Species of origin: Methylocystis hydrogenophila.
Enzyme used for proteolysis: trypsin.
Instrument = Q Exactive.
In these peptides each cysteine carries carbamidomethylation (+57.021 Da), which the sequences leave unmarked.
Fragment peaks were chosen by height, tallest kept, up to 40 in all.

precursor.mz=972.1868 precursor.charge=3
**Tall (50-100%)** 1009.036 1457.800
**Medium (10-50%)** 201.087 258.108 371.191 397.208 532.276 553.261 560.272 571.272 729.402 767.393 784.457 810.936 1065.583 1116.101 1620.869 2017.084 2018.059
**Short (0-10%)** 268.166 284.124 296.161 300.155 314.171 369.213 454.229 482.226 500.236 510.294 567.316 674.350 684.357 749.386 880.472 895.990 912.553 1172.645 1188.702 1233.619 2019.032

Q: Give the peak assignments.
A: 201.087 b2; 258.108 internal GEA; 284.124 internal PEG; 296.161 b3-H2O; 300.155 internal LGE; 314.171 b3; 371.191 b4; 397.208 internal IPEG; 454.229 internal PVGEA; 482.226 b5-H2O; 500.236 b5; 553.261 b6-H2O; 560.272 internal PEGLY; 567.316 internal PVGEAL; 571.272 b6; 674.350 internal PGDYLK; 684.357 b7; 729.402 y14^2+; 767.393 b8-H2O; 784.457 y8; 810.936 y15^2+; 880.472 b9-H2O; 895.990 y17^2+; 912.553 y9; 1009.036 y19^2+; 1065.583 y20^2+; 1116.101 y21^2+; 1172.645 y22^2+; 1188.702 y11; 1457.800 y14; 1620.869 y15

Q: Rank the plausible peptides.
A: {"EALGEAITIPEGLYPGDYLKPVGEALAK": "99%"}

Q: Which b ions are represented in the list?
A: b2, b3, b4, b5, b6 and b7.

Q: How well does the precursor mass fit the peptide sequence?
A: Taking 972.1865 as the calculated m/z, the error equals +0.4 ppm.